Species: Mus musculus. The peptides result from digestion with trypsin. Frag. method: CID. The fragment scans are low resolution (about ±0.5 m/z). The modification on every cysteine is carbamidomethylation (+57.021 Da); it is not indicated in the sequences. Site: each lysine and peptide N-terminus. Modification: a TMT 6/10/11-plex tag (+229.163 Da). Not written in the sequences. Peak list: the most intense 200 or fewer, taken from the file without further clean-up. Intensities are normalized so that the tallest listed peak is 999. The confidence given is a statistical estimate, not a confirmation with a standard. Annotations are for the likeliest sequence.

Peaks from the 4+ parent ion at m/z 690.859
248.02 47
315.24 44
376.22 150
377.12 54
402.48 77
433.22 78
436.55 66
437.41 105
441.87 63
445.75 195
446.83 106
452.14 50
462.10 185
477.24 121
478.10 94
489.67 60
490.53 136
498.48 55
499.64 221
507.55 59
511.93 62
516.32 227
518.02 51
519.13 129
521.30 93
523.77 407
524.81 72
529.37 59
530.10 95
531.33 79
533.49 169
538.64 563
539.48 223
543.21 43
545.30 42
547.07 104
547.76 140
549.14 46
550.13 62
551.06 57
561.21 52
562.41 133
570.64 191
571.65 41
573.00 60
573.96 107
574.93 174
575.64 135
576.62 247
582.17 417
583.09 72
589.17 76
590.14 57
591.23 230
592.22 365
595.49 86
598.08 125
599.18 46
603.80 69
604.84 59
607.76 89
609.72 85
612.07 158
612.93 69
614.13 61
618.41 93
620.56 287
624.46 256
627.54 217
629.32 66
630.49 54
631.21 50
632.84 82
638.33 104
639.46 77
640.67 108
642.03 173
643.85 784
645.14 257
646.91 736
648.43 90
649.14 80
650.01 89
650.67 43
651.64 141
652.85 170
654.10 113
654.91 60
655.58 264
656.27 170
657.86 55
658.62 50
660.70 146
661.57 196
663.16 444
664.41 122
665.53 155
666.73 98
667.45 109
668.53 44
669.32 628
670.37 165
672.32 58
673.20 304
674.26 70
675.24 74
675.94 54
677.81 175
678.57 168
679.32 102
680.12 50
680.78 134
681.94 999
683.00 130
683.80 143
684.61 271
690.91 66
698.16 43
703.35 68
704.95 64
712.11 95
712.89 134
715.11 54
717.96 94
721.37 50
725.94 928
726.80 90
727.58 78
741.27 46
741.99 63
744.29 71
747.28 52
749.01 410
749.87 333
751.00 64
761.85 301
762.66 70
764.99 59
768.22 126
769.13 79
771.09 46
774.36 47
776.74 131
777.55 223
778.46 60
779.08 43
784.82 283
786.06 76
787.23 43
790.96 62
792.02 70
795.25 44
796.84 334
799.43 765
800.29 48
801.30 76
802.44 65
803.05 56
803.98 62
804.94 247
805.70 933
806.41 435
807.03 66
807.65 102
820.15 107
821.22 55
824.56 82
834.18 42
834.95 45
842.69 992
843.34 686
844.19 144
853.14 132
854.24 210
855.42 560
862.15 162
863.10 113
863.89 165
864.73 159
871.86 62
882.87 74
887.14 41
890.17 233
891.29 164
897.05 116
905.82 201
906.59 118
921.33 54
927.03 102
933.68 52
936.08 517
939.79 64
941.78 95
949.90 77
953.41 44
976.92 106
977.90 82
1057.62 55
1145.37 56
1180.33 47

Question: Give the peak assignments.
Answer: 516.32 y(4), 669.32 y(11) 2+, 725.94 y(12) 2+, 799.43 y(13) 2+, 842.69 y(14) 2+, 936.08 y(15) 2+, 591.23 b(3), 648.43 b(4)

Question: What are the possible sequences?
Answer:
- FLTGNQWSFINNNLHTQNLNR 99%